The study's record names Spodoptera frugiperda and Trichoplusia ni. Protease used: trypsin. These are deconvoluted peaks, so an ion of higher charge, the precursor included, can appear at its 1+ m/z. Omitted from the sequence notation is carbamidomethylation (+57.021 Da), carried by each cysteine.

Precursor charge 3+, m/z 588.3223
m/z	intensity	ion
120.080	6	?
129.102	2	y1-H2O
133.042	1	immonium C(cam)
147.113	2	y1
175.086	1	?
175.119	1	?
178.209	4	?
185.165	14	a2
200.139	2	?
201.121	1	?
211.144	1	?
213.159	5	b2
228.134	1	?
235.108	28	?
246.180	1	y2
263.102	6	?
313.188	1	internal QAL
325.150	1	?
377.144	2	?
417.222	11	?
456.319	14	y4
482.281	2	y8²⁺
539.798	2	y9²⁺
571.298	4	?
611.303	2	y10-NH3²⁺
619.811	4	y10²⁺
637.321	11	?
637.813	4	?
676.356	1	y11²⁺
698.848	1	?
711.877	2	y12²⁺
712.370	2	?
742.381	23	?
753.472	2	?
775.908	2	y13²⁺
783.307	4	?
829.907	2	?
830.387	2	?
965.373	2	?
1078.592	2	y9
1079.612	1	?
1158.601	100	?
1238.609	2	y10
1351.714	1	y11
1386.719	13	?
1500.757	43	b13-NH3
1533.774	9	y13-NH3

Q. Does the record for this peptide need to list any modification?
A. Yes, this peptide has deamidation on N7.

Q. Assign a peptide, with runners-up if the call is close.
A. LVQALCN[Deamidated]EHQIPLVK
Confidence: 0.95
Close rivals: none close